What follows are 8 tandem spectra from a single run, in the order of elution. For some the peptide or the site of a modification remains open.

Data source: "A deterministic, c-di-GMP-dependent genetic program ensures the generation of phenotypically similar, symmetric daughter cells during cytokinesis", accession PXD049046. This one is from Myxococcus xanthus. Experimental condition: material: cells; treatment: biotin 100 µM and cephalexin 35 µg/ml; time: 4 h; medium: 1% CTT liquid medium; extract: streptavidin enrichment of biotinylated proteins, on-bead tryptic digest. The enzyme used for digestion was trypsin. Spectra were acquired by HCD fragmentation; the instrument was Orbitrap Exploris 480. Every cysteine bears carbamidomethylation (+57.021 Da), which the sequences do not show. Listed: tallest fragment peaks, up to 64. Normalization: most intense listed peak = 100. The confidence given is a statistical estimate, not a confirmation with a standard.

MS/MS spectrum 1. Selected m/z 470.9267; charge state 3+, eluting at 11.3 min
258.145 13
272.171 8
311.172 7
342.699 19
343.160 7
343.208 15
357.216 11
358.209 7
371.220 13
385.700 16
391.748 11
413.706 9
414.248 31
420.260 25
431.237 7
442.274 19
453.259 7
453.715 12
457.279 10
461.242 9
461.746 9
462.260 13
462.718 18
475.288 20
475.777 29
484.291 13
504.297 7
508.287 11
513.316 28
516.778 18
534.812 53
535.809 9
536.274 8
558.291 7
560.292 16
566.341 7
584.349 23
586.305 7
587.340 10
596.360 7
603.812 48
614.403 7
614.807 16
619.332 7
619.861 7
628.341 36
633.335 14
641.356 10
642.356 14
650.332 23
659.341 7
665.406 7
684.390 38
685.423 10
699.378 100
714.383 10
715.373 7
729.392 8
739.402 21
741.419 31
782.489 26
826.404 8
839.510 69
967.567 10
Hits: {"DGAVTQGPATRPLK": "confident"}
Calculated mass: 1409.7627 Da
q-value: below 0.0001
Fragment annotation:
614.403,y_5
685.423,y_6
782.489,y_7
391.748,y_7(2+)
839.510,y_8
420.260,y_8(2+)
967.567,y_9
484.291,y_9(2+)
534.812,y_10(2+)
584.349,y_11(2+)
619.861,y_12(2+)
343.160,b_4
475.288,y_9-H2O(2+)
475.777,y_9-NH3(2+)
Likely co-fragmented peptide: LKADGIPAR/2 at m/z 470.78, with y_3 343.208, y_5 513.316, y_6 628.341, y_7 699.378

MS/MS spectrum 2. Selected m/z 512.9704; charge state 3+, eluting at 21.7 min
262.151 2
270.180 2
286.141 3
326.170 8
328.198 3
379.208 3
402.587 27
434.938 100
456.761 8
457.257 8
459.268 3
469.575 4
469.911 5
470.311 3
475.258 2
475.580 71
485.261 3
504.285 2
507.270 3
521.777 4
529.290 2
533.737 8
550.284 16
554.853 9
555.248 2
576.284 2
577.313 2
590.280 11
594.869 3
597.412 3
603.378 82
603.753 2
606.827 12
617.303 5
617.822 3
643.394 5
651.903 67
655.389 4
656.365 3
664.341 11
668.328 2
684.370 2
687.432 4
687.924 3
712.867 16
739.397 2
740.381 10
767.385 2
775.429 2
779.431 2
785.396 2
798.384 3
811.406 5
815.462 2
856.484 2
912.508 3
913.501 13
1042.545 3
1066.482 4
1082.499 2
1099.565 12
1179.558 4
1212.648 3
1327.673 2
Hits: {"YAPPGQAVRPLLVR": "fairly confident"}
Calculated mass: 1535.8936 Da
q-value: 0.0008
Fragment annotation:
597.412,y_5
554.853,y_10(2+)
603.378,y_11(2+)
402.587,y_11(3+)
651.903,y_12(2+)
434.938,y_12(3+)
687.432,y_13(2+)
594.869,y_11-NH3(2+)
643.394,y_12-NH3(2+)
767.385,b_8-NH3

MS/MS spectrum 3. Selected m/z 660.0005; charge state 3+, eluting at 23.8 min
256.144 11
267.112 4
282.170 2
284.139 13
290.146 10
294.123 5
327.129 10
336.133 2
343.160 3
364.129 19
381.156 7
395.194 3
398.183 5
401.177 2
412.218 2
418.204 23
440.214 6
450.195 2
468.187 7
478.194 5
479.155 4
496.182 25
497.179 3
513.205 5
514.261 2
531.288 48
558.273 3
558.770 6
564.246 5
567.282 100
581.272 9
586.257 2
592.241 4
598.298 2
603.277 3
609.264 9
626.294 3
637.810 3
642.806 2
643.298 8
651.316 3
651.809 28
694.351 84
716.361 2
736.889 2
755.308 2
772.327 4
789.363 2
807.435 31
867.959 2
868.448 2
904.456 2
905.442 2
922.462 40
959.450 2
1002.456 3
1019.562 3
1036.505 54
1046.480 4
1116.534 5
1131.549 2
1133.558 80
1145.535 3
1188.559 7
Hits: {"DQYVKDEHALNEYLLK": "tentative", "M[+15.9949]TNIGTFRAYLNEYLR": "doubtful"}
More than one peptide fits the precursor and some of the fragments.
Fragment annotation (top candidate):
736.889,y_12(2+)
867.959,y_14(2+)
Likely co-fragmented peptide: WPNDLYLQDR/2 at m/z 660.32, with b_2 284.139, y_2 290.146, b_3 398.183, y_3 418.204, y_4 531.288, b_5 626.294, y_5 694.351, y_6 807.435, y_7 922.462, y_8 1036.505, y_9 1133.558

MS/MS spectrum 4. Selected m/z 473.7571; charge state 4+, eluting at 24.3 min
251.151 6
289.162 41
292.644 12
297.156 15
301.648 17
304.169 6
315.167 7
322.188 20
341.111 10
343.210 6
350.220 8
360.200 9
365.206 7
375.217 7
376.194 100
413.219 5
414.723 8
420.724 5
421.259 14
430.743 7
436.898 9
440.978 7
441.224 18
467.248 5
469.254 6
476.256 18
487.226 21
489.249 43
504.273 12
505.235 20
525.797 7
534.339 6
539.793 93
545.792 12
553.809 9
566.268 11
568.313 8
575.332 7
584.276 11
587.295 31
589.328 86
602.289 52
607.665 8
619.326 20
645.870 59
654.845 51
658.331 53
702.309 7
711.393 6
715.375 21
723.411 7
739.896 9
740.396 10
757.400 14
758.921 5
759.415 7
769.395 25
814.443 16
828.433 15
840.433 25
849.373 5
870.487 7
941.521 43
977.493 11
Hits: {"AFRPDAVAIHVLPESGGR": "confident"}
Calculated mass: 1891.0064 Da
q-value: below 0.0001
Fragment annotation:
289.162,y_3
376.194,y_4
505.235,y_5
602.289,y_6
301.648,y_6(2+)
715.375,y_7
814.443,y_8
476.256,y_9(2+)
568.313,y_11(2+)
759.415,y_15(2+)
607.665,y_17(3+)
375.217,b_3
587.295,b_5
658.331,b_6
757.400,b_7
828.433,b_8
414.723,b_8(2+)
941.521,b_9
539.793,b_10(2+)
360.200,b_10(3+)
589.328,b_11(2+)
645.870,b_12(2+)
758.921,b_14(2+)
487.226,y_5-H2O
584.276,y_6-H2O
292.644,y_6-H2O(2+)
467.248,y_9-H2O(2+)
469.254,prec-H2O(4+)
251.151,internal IH
322.188,internal AIH
350.220,internal IHV
421.259,internal VAIH
Likely co-fragmented peptide: LQGDGLAFIHAGGTLHER/4 at m/z 473.75, with y_3 441.224, y_7 769.395, y_8 840.433, y_9 977.493

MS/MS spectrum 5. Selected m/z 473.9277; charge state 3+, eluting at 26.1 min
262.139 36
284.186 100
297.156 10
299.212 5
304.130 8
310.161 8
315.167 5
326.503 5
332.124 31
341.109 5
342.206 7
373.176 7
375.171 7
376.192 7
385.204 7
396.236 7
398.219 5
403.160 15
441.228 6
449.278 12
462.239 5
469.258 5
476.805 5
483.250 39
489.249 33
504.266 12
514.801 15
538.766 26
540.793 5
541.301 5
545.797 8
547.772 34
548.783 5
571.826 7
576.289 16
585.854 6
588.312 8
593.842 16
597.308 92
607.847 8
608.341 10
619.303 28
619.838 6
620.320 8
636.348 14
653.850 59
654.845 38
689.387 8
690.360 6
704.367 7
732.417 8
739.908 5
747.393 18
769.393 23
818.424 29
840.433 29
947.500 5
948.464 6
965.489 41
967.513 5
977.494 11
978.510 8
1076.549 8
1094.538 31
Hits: {"ILVEFAKDIEDK": "confident"}
Calculated mass: 1418.7657 Da
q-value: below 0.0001
Fragment annotation:
262.139,y_2
504.266,y_4
747.393,y_6
818.424,y_7
965.489,y_8
483.250,y_8(2+)
1094.538,y_9
547.772,y_9(2+)
597.308,y_10(2+)
653.850,y_11(2+)
373.176,y_3-H2O
948.464,y_8-NH3
538.766,y_9-H2O(2+)
315.167,internal AKD

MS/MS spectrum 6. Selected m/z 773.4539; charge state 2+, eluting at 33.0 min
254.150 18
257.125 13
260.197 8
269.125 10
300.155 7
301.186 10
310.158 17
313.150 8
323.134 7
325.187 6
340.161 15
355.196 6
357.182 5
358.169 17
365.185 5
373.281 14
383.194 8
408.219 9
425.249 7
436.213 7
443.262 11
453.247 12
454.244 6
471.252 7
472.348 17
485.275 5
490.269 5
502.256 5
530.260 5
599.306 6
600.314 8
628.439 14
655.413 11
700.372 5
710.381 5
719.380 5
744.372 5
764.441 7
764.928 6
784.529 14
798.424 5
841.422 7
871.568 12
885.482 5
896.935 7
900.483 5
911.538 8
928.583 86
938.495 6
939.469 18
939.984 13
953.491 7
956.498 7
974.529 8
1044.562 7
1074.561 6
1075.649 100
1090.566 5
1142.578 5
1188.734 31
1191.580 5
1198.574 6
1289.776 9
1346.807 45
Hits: {"AQGTLFGSGVGVVLLK": "confident"}
Calculated mass: 1544.8926 Da
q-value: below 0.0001
Fragment annotation:
260.197,y_2
373.281,y_3
472.348,y_4
628.439,y_6
784.529,y_8
871.568,y_9
928.583,y_10
1075.649,y_11
1188.734,y_12
1289.776,y_13
1346.807,y_14
257.125,b_3
358.169,b_4
471.252,b_5
1074.561,b_12
340.161,b_4-H2O
453.247,b_5-H2O
600.314,b_6-H2O
744.372,b_8-H2O
443.262,a_5
764.441,prec-H2O(2+)
764.928,prec-NH3(2+)

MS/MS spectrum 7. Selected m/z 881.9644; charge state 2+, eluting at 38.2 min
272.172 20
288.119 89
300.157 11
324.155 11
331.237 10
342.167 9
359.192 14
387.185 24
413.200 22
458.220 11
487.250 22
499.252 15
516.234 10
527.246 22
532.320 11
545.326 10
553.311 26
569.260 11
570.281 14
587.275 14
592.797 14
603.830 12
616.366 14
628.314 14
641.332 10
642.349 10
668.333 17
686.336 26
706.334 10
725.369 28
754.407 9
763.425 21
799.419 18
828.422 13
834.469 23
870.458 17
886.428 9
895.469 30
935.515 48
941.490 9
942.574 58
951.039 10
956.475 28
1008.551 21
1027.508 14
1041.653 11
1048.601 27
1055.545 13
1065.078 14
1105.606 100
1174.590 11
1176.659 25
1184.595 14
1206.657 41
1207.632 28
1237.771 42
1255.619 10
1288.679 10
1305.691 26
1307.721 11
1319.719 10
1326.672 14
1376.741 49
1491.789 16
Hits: {"TDAVAEQLTAFADVIAK": "confident"}
Calculated mass: 1761.9149 Da
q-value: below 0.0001
Fragment annotation:
331.237,y_3
545.326,y_5
616.366,y_6
763.425,y_7
834.469,y_8
935.515,y_9
1048.601,y_10
1176.659,y_11
1305.691,y_12
1376.741,y_13
288.119,b_3
387.185,b_4
458.220,b_5
587.275,b_6
828.422,b_8
1288.679,y_12-NH3
569.260,b_6-H2O
359.192,a_4
300.157,internal VAE

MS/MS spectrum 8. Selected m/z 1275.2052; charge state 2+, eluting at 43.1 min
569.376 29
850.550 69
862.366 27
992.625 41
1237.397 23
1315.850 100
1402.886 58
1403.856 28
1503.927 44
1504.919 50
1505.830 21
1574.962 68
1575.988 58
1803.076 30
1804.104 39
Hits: {"MQSESLADIATSPLIAAPLAPLLAR": "fairly confident"}
Calculated mass: 2548.3935 Da
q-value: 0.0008
Fragment annotation:
569.376,y_5
850.550,y_8
992.625,y_10
1315.850,y_13
1402.886,y_14
1503.927,y_15
1574.962,y_16
1803.076,y_18
862.366,b_8
1504.919,y_15 13C